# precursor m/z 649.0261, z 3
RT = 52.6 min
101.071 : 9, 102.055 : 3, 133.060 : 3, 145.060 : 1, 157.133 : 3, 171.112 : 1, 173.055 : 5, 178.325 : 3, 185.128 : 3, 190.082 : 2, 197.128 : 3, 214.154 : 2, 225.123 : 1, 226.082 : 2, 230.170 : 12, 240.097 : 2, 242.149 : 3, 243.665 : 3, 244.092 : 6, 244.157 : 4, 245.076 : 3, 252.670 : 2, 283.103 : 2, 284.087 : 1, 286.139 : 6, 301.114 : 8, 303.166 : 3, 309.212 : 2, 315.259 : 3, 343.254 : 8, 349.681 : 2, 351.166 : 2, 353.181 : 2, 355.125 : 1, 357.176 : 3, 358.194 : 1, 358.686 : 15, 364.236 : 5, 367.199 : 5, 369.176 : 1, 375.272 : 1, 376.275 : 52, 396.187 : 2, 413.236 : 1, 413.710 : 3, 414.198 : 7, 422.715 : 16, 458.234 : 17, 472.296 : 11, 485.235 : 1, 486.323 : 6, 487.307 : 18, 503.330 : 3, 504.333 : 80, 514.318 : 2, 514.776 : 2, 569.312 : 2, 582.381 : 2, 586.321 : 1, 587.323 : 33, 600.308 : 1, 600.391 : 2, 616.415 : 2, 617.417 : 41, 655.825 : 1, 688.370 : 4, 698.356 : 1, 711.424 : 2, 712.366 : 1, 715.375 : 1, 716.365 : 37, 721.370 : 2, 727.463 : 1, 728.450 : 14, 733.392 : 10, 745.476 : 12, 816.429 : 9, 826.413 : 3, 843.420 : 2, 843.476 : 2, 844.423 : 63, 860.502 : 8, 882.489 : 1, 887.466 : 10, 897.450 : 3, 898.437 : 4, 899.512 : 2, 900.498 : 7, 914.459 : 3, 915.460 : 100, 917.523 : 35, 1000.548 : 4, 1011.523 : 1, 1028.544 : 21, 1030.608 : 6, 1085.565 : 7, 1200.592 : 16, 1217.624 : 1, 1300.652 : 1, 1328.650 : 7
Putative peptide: (tmt)-IEDEQALGS(fo)QLQK(tmt)
Estimated probability: 0.90
PTMs: a TMT 6/10/11-plex tag on the N-terminus, formylation on S9 and a TMT 6/10/11-plex tag on K13
Formula: C78[13C]8H143N19[15N]2O29
Monoisotopic mass: 1944.0570 Da
Share of listed intensity explained: 84%
From protein: Myosin-7 (Myh7, Q91Z83)
Protein positions: 1094-1106
Organism: Mus musculus
Neutral mass: 1944.056 Da
Order not shown by the fragments: none
Labelled peaks:
101.071: Q immonium
102.055: E immonium
145.060: internal GS(fo)-CO
157.133: internal AL-CO
171.112: internal LG
173.055: internal GS(fo)
185.128: internal AL
214.154: internal QL-CO
226.082: internal S(fo)Q-H2O
230.170: intact tag
242.149: internal QL
244.092: internal S(fo)Q
244.157: y2-NH3++
245.076: internal ED
252.670: y2++
283.103: internal GS(fo)Q-H2O
286.139: internal LGS(fo)
301.114: internal GS(fo)Q
309.212: y3++
315.259: a1
343.254: b1
357.176: internal S(fo)QL
376.275: y1
414.198: internal LGS(fo)Q
472.296: b2
485.235: internal S(fo)QLQ
486.323: y2-H2O
487.307: y2-NH3
504.333: y2
569.312: b3-H2O
587.323: b3
600.391: y3-NH3
617.417: y3
688.370: a4
698.356: b4-H2O
716.365: b4
727.463: y4-H2O
728.450: y4-NH3
745.476: y4
816.429: a5
826.413: b5-H2O
843.476: y5-NH3
844.423: b5
860.502: y5
887.466: a6
897.450: b6-H2O
898.437: b6-NH3
899.512: y6-H2O
900.498: y6-NH3
915.460: b6
917.523: y6
1000.548: a7
1011.523: b7-NH3
1028.544: b7
1030.608: y7
1085.565: b8
1200.592: b9
1300.652: a10
1328.650: b10

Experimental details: Taxonomy: Mus musculus. The sample: strain: C57BL/6J; material: quadriceps muscle; extract: TiO2 phosphopeptide enrichment (acetyl-lysine flow-through); sex: female; mixed groups: young, aged, aged + Corylin, pooled reference. Digestion of the proteins employed trypsin. Mass spectrometer: Orbitrap Fusion Lumos.